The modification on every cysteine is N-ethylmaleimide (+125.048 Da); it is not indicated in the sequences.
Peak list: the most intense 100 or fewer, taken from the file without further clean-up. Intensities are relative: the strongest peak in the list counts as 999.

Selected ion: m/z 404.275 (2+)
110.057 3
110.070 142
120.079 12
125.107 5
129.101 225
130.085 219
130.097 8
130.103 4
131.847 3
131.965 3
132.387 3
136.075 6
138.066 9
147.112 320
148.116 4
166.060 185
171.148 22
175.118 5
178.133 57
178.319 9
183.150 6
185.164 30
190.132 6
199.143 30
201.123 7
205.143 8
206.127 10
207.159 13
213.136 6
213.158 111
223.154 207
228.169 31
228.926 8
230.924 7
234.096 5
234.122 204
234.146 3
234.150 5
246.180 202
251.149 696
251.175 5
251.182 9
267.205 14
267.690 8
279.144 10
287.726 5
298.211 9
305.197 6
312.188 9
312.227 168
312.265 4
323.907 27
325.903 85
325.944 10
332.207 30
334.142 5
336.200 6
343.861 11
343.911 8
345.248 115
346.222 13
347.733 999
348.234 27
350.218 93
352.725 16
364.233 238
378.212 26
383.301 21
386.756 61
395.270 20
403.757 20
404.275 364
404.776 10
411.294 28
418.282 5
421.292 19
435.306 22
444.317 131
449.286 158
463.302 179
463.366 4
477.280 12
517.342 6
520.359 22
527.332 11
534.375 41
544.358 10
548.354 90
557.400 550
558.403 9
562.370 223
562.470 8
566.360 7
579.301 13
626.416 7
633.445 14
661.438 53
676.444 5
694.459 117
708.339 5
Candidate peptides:
- LHLVVVK | 0.99
Modifications: none; Chemical formula: C39H70N10O8; Calculated monoisotopic mass: 806.5378 Da; Intensity explained: 83%; Cleavages seen: 6 of 6; Termini: one end was not made by the enzyme; Order taken from the database: none
Fragment ions: [(347.733, "y6++"), (251.149, "b2+"), (557.400, "y5+"), (404.275, "precursor++"), (147.112, "y1+"), (364.233, "b3+"), (129.101, "y1-H2O+"), (562.370, "b5+"), (130.085, "y1-NH3+"), (223.154, "a2+"), (246.180, "y2+"), (463.302, "b4+"), (312.227, "int LVV"), (449.286, "int HLVV"), (110.070, "imm(H)"), (444.317, "y4+"), (694.459, "y6+"), (345.248, "y3+"), (213.158, "int LV"), (350.218, "int HLV"), (661.438, "b6+"), (534.375, "a5+"), (228.169, "y2-H2O+"), (199.143, "int VV"), (185.164, "int LV-CO"), (411.294, "int LVVV"), (348.234, "y6++ 13C"), (171.148, "int VV-CO"), (435.306, "a4+"), (395.270, "precursor-H2O++"), (633.445, "a6+"), (346.222, "b3-H2O+"), (404.776, "precursor++ 13C"), (544.358, "b5-H2O+"), (298.211, "int VVV"), (558.403, "y5+ 13C"), (130.103, "y1-H2O+ 13C"), (148.116, "y1+ 13C")]

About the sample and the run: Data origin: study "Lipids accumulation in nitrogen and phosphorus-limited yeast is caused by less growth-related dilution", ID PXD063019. Species listed for the study: Yarrowia lipolytica and Rhodotorula toruloides. Conditions of this sample: strain: IFO0880; material: cells; method: label-free data-dependent acquisition, Orbitrap Fusion Lumos. The proteins had been digested by trypsin. Fragmentation method: HCD.